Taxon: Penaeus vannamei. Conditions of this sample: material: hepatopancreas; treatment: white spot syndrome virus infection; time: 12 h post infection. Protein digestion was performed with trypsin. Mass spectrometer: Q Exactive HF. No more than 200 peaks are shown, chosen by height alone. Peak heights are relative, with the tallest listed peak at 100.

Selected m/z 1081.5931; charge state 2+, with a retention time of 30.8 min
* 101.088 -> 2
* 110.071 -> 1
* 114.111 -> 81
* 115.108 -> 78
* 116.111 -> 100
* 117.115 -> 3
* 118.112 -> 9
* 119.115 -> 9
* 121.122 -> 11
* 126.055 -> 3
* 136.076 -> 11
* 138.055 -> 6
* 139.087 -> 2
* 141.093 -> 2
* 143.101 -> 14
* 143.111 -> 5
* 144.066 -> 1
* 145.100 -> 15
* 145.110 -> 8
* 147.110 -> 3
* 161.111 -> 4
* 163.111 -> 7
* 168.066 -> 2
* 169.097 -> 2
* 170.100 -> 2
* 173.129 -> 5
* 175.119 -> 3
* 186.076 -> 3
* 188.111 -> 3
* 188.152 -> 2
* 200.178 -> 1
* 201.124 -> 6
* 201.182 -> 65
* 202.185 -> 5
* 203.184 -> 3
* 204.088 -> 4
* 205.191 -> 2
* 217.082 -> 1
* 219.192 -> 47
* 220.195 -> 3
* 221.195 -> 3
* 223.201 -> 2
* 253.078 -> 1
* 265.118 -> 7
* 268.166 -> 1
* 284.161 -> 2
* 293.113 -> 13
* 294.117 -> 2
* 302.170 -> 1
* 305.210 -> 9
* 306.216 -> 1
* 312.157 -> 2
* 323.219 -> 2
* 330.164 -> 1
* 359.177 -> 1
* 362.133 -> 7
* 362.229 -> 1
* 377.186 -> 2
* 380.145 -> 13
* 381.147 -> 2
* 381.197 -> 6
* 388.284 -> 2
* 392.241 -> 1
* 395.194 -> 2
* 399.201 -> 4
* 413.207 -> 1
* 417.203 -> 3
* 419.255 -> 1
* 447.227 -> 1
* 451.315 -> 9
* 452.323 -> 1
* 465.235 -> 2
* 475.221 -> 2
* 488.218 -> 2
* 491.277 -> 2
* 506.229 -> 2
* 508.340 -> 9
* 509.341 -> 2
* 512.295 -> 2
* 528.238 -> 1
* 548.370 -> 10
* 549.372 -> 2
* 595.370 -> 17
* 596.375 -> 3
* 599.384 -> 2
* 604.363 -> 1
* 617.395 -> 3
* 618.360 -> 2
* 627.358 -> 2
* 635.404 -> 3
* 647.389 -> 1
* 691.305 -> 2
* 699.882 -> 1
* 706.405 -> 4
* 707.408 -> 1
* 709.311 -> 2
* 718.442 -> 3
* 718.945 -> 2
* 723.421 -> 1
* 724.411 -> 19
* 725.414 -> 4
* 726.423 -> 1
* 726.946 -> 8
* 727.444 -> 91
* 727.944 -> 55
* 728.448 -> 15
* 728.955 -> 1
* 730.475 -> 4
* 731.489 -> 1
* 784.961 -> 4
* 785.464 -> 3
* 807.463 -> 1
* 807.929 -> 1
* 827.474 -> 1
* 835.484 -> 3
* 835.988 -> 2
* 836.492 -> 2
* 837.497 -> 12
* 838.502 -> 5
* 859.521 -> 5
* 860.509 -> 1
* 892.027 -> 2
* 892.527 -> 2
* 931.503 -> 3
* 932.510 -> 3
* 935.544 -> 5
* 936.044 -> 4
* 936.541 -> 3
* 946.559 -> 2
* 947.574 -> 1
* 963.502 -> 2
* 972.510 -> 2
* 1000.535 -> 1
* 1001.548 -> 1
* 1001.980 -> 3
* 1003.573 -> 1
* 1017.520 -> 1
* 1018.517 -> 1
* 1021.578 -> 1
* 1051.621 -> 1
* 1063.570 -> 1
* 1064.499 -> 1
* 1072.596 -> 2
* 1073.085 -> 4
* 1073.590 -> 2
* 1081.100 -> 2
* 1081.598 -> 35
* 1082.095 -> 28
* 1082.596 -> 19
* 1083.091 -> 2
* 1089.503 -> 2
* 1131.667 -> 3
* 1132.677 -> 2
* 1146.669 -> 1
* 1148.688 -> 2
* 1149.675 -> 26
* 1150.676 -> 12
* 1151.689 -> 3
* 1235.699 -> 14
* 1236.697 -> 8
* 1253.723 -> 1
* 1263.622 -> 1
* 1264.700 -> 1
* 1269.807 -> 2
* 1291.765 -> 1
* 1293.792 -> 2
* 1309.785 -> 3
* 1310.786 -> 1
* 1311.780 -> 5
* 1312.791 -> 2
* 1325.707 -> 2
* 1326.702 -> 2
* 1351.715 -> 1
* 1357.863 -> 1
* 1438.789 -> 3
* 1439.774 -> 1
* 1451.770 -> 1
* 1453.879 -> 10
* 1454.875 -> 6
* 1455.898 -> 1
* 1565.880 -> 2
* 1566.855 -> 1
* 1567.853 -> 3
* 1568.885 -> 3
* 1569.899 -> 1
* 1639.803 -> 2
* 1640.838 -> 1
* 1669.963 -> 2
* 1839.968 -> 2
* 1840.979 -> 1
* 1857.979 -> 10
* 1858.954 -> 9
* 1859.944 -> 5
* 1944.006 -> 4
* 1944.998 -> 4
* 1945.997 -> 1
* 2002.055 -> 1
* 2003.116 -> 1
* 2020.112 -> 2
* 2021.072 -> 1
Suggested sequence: YESLTDPSK(+304.21)IESGK(+304.21) - 99%
Chemical formula: C81[13C]14H156N22[15N]2O32
Calculated mass: 2161.1728 Da
Share of listed intensity explained: 62%
Backbone bonds with an ion: 11 of 13
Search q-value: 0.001
Measured neutral mass: 2161.172 Da
Ion assignments:
ion	m/z
y1	451.315
y2	508.340
y3	595.370
y4	724.411
y5	837.497
y6	1269.807
y8	1453.879
y8^2	727.444
y9	1568.885
y9^2	784.961
y10	1669.963
y10^2	835.484
y11^2	892.027
y12^2	935.544
b2	293.113
b3	380.145
b6	709.311
b9	1325.707
b10	1438.789
y4-18	706.405
y8-18^2	718.442
b3-18	362.133
b4-18	475.221
b6-18	691.305
a2	265.118
prec-18^2	1072.596
prec-17^2	1073.085
prec^2	1081.598
int. SLT-18	284.161
int. SLT	302.170
int. ESL-18	312.157
int. ESL	330.164
int. PSK(+304.21)-18	599.384
int. PSK(+304.21)	617.395
int. PSK(+304.21)I	730.475
int. PSK(+304.21)IE	859.521
imm. Y	136.076
whole tag	305.210
reporter ion	114.111
reporter ion	115.108
reporter ion	116.111
reporter ion	117.115
reporter ion	118.112
reporter ion	119.115
reporter ion	121.122
b2 13C	294.117
whole tag 13C	306.216
b3 13C	381.147
y1 13C	452.323
y2 13C	509.341
y3 13C	596.375
y4-18 13C	707.408
y8-18^2 13C	718.945
y4 13C	725.414
y4 13C2	726.423
y8^2 13C	727.944
y8^2 13C2	728.448
y8^2 13C3	728.955
y9^2 13C	785.464
y10^2 13C	835.988
y10^2 13C2	836.492
y5 13C	838.502
y11^2 13C	892.527
y12^2 13C	936.044
y12^2 13C2	936.541
prec-17^2 13C	1073.590
prec^2 13C	1082.095
prec^2 13C2	1082.596
prec^2 13C3	1083.091
b9 13C	1326.702
y8 13C	1454.875
y9 13C	1569.899